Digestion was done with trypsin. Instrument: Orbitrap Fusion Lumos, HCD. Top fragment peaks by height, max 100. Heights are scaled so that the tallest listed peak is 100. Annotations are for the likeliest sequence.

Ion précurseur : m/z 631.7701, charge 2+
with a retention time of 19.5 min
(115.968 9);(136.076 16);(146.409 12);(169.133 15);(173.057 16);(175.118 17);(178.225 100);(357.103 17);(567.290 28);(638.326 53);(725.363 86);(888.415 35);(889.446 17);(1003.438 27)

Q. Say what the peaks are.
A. 136.08 (Y immonium); 173.06 (b2); 175.12 (y1); 357.10 (b4-H2O); 567.29 (y5); 638.33 (y6); 725.36 (y7); 888.42 (y8); 1003.44 (y9)

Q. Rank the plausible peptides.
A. DGSDYSASSFAR
Assignment confidence: 99%